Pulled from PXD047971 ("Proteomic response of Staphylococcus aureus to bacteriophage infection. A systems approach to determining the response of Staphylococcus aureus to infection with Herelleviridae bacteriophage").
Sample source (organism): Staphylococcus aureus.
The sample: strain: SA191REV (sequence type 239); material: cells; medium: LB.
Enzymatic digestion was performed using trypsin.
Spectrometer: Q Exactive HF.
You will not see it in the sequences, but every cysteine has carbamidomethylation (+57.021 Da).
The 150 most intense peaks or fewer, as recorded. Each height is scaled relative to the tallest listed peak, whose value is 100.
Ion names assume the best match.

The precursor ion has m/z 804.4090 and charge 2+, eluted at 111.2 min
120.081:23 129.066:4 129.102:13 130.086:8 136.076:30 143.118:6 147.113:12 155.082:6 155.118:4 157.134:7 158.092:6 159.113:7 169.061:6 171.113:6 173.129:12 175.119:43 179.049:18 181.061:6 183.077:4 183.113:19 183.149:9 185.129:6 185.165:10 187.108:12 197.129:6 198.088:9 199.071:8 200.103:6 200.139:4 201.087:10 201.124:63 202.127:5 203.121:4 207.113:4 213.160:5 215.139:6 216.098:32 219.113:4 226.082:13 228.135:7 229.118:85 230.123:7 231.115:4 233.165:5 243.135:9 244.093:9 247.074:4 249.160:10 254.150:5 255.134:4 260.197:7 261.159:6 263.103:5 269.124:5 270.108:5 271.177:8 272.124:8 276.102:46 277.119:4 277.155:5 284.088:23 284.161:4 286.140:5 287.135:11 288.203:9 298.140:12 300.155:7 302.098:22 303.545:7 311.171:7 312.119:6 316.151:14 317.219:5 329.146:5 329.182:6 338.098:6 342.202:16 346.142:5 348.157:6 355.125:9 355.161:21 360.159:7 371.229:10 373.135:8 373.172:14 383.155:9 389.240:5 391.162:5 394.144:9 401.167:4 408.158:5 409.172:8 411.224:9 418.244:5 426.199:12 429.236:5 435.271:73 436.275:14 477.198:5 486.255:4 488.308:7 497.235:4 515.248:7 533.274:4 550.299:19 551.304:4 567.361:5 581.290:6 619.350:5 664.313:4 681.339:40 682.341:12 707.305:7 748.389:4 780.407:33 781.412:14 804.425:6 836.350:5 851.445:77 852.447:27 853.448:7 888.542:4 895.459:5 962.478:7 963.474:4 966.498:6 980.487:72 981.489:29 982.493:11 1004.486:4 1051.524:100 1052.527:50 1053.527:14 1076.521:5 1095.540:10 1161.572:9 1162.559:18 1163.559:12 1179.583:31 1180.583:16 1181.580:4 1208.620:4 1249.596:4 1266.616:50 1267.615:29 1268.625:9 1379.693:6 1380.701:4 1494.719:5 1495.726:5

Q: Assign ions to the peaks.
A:
175.119: y1 +R
288.203: y2 +I
435.271: y3 +F
550.299: y4 +D
681.339: y5 +M
780.407: y6 +V
851.445: y7 +A
980.487: y8 +E
1051.524: y9 +A
1179.583: y10 +Q
1266.616: y11 +S
1379.693: y12 +L
1494.719: y13 +D
229.118: b2 +ID
342.202: b3 +L
429.236: b4 +S
158.092: y1-NH3
271.177: y2-NH3
418.244: y3-NH3
533.274: y4-NH3
664.313: y5-NH3
962.478: y8-H2O
1161.572: y10-H2O
1162.559: y10-NH3
581.290: y10-H2O++
1249.596: y11-NH3
411.224: b4-H2O
201.124: a2
143.118: internal-AV-CO
171.113: internal-AV
183.077: internal-AE-H2O
198.088: internal-SQ-H2O
200.103: internal-QA
201.087: internal-AE
203.121: internal-VM-CO
216.098: internal-SQ
231.115: internal-VM
233.165: internal-FI-CO
247.074: internal-MD
261.159: internal-FI
263.103: internal-DF
269.124: internal-SQA-H2O
272.124: internal-AEA
287.135: internal-SQA
298.140: internal-DLS-H2O
300.155: internal-EAV
311.171: internal-LSQ-H2O
316.151: internal-DLS
329.146: internal-QAE
329.182: internal-LSQ
346.142: internal-VMD
394.144: internal-MDF
120.081: immonium F
202.127: a2 13C
230.123: b2 13C
436.275: y3 13C
551.304: y4 13C
682.341: y5 13C
781.412: y6 13C
852.447: y7 13C
853.448: y7 13C2
963.474: y8-H2O 13C
981.489: y8 13C
982.493: y8 13C2
1052.527: y9 13C
1053.527: y9 13C2
1163.559: y10-NH3 13C
1180.583: y10 13C
1181.580: y10 13C2
1267.615: y11 13C
1268.625: y11 13C2
1380.701: y12 13C
1495.726: y13 13C

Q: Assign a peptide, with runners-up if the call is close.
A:
* IDLSQAEAVMDFIR, 0.99
Likely also present: EGDVIEAFEMVEIK (2+), giving y1 147.113, y2 260.197, b3 302.098, y3 389.240, b4 401.167, y4 488.308, y5 619.350, y6 748.389, y7 895.459, y8 966.498, y9 1095.540, y10 1208.620